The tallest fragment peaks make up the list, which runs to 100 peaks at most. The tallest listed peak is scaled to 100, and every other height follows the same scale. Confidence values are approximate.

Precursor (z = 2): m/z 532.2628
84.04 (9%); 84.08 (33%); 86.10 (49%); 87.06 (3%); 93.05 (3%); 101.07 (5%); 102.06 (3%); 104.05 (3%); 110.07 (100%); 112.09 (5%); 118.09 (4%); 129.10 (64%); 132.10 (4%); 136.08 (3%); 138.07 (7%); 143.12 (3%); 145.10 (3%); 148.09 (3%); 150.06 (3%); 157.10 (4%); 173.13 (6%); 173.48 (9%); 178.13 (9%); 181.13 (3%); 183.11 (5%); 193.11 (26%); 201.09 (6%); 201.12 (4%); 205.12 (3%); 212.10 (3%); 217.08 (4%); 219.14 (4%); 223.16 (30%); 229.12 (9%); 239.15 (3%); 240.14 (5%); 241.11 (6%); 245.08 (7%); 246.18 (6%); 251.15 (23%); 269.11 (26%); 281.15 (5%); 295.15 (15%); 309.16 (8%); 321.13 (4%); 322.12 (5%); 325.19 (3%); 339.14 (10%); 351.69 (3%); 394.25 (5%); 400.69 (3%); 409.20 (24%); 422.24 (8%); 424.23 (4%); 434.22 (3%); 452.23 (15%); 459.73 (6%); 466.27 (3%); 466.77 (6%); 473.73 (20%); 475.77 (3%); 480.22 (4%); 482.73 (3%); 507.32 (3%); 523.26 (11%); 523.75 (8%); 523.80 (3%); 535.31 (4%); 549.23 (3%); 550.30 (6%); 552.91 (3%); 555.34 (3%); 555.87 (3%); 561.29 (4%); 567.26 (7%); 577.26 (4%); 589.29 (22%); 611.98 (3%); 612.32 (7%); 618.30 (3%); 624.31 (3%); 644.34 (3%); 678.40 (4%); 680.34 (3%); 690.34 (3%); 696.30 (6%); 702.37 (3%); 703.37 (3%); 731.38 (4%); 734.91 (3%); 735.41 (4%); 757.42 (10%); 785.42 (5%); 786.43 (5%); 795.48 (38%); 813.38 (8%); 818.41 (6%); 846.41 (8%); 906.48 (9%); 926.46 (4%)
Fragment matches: y1 at 118.09, y7 at 813.38, y8 at 926.46, b2 at 251.15, b4 at 452.23, b5 at 589.29, b5++ at 295.15, b6 at 702.37, b6++ at 351.69, b7++ at 409.20, b8++ at 473.73, y2-H2O at 229.12, b4-H2O at 434.22, b7-NH3++ at 400.69, a2 at 223.16, a4 at 424.23, a5 at 561.29, parent-H2O++ at 523.26, parent-NH3++ at 523.75, int. SNH-H2O at 321.13, int. SNH at 339.14, int. NHLD at 480.22, immonium E-H2O at 84.04, immonium L/I at 86.10, immonium N at 87.06, immonium E at 102.06, immonium H at 110.07
Best candidate: HISNHLDEV [high]
Modifications: none | Monoisotopic mass: 1062.5094 Da | Protein match: Tetratricopeptide repeat protein 23 (TTC23, Q5W5X9)
Probably mixed in: HMPPNLQKV (2+, m/z 532.29): y2 at 246.18, b2 at 269.11, b5 at 577.26, b6 at 690.34, y7 at 795.48, b7 at 818.41

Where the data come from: Organism(s): Homo sapiens. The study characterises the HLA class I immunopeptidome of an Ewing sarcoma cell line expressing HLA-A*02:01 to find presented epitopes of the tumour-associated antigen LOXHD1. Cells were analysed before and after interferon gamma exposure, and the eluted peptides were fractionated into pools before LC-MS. The sample: run type: fraction series; strain: SK-N-MC expressing HLA-A*02:01; material: cells; health: Ewing sarcoma; treatment: interferon gamma; dose: 100 IU/mL; time: 24 h; extract: HLA class I peptides (bb7.2 immunoprecipitation); fraction: 4. Digestion protocol: none (no protease). Acquired on Orbitrap Fusion with HCD.